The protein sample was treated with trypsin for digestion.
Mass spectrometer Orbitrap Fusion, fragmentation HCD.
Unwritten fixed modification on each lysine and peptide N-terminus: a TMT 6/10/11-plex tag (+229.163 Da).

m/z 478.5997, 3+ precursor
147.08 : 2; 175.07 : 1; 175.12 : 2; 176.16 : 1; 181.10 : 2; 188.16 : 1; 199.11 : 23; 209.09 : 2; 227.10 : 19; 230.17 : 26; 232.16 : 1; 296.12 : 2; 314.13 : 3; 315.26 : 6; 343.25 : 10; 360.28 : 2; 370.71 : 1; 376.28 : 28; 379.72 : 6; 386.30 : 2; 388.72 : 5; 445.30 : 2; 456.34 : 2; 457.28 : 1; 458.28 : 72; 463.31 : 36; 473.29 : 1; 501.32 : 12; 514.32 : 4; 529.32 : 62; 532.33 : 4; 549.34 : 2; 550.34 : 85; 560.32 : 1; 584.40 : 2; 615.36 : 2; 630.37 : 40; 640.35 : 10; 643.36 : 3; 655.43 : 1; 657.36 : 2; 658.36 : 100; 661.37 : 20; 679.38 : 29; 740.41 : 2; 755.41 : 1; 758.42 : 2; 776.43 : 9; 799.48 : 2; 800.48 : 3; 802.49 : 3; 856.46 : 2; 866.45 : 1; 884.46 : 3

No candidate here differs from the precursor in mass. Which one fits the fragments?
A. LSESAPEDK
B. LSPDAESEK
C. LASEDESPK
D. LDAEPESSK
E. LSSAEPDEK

Candidate D.

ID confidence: very high, 99%
Marked peaks:
- 147.08: internal SS-CO
- 175.07: internal SS
- 199.11: internal EP-CO
- 209.09: internal EP-H2O
- 227.10: internal EP
- 230.17: cleaved tag
- 232.16: y2(2+)
- 296.12: internal PES-H2O
- 314.13: internal PES
- 315.26: a1
- 343.25: b1
- 376.28: y1
- 379.72: y5-H2O(2+)
- 388.72: y5(2+)
- 445.30: y2-H2O
- 458.28: b2
- 463.31: y2
- 501.32: a3
- 529.32: b3
- 532.33: y3-H2O
- 550.34: y3
- 630.37: a4
- 640.35: b4-H2O
- 658.36: b4
- 661.37: y4-H2O
- 679.38: y4
- 755.41: b5
- 758.42: y5-H2O
- 776.43: y5
- 856.46: a6
- 866.45: b6-H2O
- 884.46: b6